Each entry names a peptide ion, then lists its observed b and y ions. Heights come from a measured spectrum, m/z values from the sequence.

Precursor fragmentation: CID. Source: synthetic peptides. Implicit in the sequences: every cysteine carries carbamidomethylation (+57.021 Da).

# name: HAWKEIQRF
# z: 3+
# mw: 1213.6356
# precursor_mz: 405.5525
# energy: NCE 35
m/z I(rel) Ion
893.463 1 b7
820.468 4 y6
765.404 1 b6
692.373 40 y5
652.320 5 b5
563.330 82 y4
539.296 100 y8^2
525.286 8 b8^2
523.278 18 b4
503.777 86 y7^2
450.246 84 y3
447.235 2 b7^2
410.737 9 y6^2
395.183 28 b3
383.206 45 b6^2
346.690 8 y5^2
326.664 67 b5^2
322.187 39 y2
282.169 14 y4^2
262.142 14 b4^2
209.103 47 b2
198.095 2 b3^2
166.086 22 y1

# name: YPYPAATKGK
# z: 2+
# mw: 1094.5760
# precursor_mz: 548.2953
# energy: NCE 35
m/z I(rel) Ion
949.478 2 b9
932.520 4 y9
892.456 7 b8
835.467 35 y8
764.361 1 b7
672.404 100 y7
663.314 2 b6
592.277 2 b5
575.351 9 y6
521.239 2 b4
504.314 4 y5
475.243 1 b9^2
466.764 36 y9^2
446.732 1 b8^2
433.277 4 y4
424.187 36 b3
418.237 52 y8^2
336.706 9 y7^2
332.229 2 y3
288.179 1 y6^2
261.123 27 b2
252.661 1 y5^2
204.134 2 y2

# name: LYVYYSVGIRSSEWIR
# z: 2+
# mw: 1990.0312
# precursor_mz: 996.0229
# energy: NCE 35
m/z I(rel) Ion
1816.927 83 b15
1714.891 2 y14
1703.843 23 b14
1615.823 14 y13
1517.763 100 b13
1452.759 4 y12
1388.721 7 b12
1301.689 11 b11
1289.696 14 y11
1214.657 28 b10
1202.664 4 y10
1103.596 13 y9
1058.556 8 b9
1046.574 9 y8
945.472 17 b8
939.481 80 y15^2
933.490 82 y7
888.450 45 b7
857.949 43 y14^2
852.425 30 b14^2
808.415 26 y13^2
789.382 9 b6
777.389 58 y6
759.385 25 b13^2
702.350 9 b5
690.357 35 y5
651.348 11 b11^2
645.352 21 y11^2
603.325 17 y4
601.836 23 y10^2
552.301 11 y9^2
539.286 11 b4
474.282 47 y3
376.223 9 b3

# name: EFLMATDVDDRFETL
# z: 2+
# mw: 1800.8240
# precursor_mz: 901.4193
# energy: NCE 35
m/z I(rel) Ion
907.423 6 b8
895.416 5 y7
835.872 100 b14^2
808.355 18 b7
785.348 61 b13^2
780.389 30 y6
763.364 18 y13^2
720.827 13 b12^2
706.822 11 y12^2
693.328 12 b6
665.362 17 y5
647.293 10 b11^2
641.302 10 y11^2
592.280 13 b5
555.259 2 y9^2
521.243 7 b4
509.261 6 y4
448.211 1 y7^2
390.202 11 b3
362.192 9 y3
277.118 5 b2

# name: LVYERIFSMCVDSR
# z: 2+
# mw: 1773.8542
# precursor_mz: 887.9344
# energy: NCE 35
m/z I(rel) Ion
1600.750 4 b13
1562.709 1 y12
1513.718 100 b12
1399.646 3 y11
1398.691 5 b11
1299.622 3 b10
1270.603 1 y10
1139.592 6 b9
1114.502 11 y9
1008.551 4 b8
1001.418 14 y8
921.519 9 b7
854.349 17 y7
831.392 5 y13^2
781.858 9 y12^2
774.451 10 b6
767.317 5 y6
757.363 9 b12^2
700.326 3 y11^2
699.849 3 b11^2
661.367 3 b5
650.315 7 b10^2
636.277 11 y5
635.805 17 y10^2
570.299 1 b9^2
505.266 4 b4
501.213 1 y8^2
476.246 2 y4
461.263 1 b7^2
427.678 2 y7^2
377.178 1 y3
376.223 1 b3
262.151 18 y2

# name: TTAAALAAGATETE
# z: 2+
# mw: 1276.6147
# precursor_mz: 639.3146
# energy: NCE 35
m/z I(rel) Ion
1176.574 1 y13
1130.569 11 b13
1075.527 1 y12
1029.521 10 b12
1004.490 5 y11
933.452 10 y10
900.479 8 b11
862.415 39 y9
799.431 28 b10
749.331 100 y8
728.394 9 b9
678.294 62 y7
671.372 47 b8
607.257 79 y6
600.335 41 b7
550.235 10 y5
529.298 54 b6
479.198 22 y4
416.214 15 b5
378.151 3 y3
345.177 4 b4
274.140 2 b3
249.108 11 y2
203.103 1 b2

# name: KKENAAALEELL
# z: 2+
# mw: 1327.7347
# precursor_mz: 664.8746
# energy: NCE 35
m/z I(rel) Ion
1200.647 9 y11
1197.647 2 b11
1084.563 11 b10
1072.552 5 y10
955.521 7 b9
829.467 2 y8
826.478 9 b8
758.429 5 y7
713.394 6 b7
687.392 2 y6
642.357 17 b6
616.355 9 y5
599.327 100 b11^2
542.785 22 b10^2
503.271 1 y4
478.264 4 b9^2
413.743 5 b8^2
386.240 3 b3
357.201 8 b7^2
257.197 3 b2
245.186 13 y2

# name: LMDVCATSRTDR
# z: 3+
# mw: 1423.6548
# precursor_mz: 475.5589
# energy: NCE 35
m/z I(rel) Ion
878.375 1 b8
791.343 1 b7
735.374 4 y6
690.295 2 b6
656.293 18 y11^2
634.327 1 y5
619.258 1 b5
590.772 100 y10^2
568.265 7 b10^2
547.295 1 y4
533.259 6 y9^2
483.725 6 y8^2
459.227 1 b4
403.709 1 y7^2
391.194 1 y3
368.191 1 y6^2
360.159 2 b3
317.667 1 y5^2
290.146 1 y2
274.151 1 y4^2
245.132 5 b2
175.119 1 y1

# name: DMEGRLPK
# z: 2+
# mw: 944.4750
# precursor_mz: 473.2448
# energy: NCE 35
m/z I(rel) Ion
830.455 1 y7
799.377 1 b7
702.324 33 b6
699.415 50 y6
589.240 8 b5
570.372 41 y5
513.351 2 y4
415.731 100 y7^2
400.192 4 b7^2
376.117 4 b3
357.250 3 y3
351.666 1 b6^2
350.211 11 y6^2
285.690 3 y5^2
257.179 1 y4^2
247.075 12 b2
244.166 12 y2
147.113 1 y1

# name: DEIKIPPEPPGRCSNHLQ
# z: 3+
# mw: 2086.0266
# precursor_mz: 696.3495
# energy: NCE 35
m/z I(rel) Ion
1690.822 1 b15
1489.747 1 b13
1488.701 1 y13
1391.648 1 y12
1294.596 1 y11
1173.615 1 b11
1165.553 3 y10
1116.594 1 b10
1068.500 1 y9
1019.541 1 b9
986.507 1 y17^2
971.448 18 y8
970.986 12 b17^2
922.488 17 b8
921.986 4 y16^2
914.444 16 b16^2
914.426 16 y7
865.444 8 y15^2
845.914 7 b15^2
801.396 19 y14^2
793.445 4 b7
788.893 2 b14^2
758.325 1 y6
745.377 100 b13^2
744.854 100 y13^2
665.362 3 b12^2
647.802 24 y11^2
599.340 24 b5
598.294 2 y5
587.311 1 b11^2
583.280 30 y10^2
558.800 2 b10^2
534.754 3 y9^2
511.262 2 y4
510.274 3 b9^2
486.256 6 b4
486.227 6 y8^2
457.717 1 y7^2
397.226 1 b7^2
397.219 1 y3
358.161 5 b3
348.700 1 b6^2
300.174 1 b5^2
260.160 1 y2
256.135 1 y4^2
245.077 4 b2
199.113 1 y3^2